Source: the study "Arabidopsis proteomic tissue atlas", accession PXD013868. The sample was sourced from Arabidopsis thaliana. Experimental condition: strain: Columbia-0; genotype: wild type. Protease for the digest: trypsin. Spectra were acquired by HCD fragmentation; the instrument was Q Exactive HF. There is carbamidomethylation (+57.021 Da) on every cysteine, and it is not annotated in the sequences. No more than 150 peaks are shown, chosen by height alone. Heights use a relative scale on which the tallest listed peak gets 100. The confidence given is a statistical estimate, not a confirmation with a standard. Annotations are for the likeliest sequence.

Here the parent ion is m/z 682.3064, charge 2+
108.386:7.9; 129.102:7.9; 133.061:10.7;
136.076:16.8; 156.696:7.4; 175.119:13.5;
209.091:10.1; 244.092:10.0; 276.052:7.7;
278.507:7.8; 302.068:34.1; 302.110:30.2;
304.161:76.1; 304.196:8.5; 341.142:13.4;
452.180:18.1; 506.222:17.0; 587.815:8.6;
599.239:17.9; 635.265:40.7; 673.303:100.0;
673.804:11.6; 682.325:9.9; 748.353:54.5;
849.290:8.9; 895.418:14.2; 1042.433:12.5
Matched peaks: 175.12 [y1]; 209.09 [b2-NH3]; 244.09 [int DQ]; 304.16 [y2]; 341.14 [b3]; 452.18 [b4-NH3]; 506.22 [y4]; 599.24 [b5-NH3]; 635.27 [y5]; 673.30 [precursor-H2O^2]; 673.80 [precursor-H2O^2+i]; 748.35 [y6]; 895.42 [y7]; 1042.43 [b9-H2O]
Assignment: QPDQFLESDER
Chance of being right: 90%
Other possibilities: none in contention
Mods: none
Formula: C57H86N16O23
Explained intensity: 71%
Backbone bonds with an ion: 7 of 10
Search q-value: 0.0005
Precursor neutral mass: 1362.598 Da
Residues the ladder does not order: Q1-D3, S8-D9